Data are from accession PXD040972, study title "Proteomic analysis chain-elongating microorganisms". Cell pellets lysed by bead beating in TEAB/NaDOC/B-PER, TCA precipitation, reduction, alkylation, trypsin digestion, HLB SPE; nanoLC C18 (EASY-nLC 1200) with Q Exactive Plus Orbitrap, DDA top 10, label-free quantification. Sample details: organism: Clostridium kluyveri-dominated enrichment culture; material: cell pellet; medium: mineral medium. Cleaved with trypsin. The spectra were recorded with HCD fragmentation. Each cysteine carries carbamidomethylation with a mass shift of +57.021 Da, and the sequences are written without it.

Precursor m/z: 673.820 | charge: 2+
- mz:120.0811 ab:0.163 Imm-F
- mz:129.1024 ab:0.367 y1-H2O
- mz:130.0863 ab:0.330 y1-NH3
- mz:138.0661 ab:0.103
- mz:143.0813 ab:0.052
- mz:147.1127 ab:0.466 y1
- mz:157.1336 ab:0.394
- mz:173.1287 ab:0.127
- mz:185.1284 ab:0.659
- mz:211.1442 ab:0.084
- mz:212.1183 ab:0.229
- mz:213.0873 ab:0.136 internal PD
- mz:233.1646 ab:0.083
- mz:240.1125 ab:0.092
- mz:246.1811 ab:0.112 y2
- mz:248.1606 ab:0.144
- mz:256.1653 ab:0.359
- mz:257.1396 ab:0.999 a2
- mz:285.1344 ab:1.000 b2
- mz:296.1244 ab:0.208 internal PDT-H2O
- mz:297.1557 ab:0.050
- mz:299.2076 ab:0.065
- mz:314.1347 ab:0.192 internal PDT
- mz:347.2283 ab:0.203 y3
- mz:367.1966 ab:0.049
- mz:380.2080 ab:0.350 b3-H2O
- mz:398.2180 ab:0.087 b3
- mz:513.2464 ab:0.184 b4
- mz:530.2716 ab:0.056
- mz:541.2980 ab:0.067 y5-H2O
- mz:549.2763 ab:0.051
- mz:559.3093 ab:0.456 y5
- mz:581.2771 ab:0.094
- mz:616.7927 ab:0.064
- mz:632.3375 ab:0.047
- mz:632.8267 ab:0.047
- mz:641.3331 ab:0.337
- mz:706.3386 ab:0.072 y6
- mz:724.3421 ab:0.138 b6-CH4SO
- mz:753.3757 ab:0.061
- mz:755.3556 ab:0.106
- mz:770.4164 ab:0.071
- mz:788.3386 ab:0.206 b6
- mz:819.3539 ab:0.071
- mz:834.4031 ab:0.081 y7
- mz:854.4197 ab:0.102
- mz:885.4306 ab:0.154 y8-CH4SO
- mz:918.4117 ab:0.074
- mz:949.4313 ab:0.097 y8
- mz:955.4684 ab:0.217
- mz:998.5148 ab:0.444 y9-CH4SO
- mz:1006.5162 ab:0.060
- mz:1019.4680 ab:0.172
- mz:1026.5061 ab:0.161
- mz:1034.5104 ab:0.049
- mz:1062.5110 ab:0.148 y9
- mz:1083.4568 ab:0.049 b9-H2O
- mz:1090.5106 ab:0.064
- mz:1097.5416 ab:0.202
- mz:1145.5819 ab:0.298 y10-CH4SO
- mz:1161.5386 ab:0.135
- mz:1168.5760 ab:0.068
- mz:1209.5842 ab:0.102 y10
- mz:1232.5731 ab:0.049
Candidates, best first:
1. HFLDQM[+15.9949]PDTVK | 0.90
Modifications: oxidation on M6; Bonds covered: 9 of 10; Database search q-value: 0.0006; Measured neutral mass: 1345.625 Da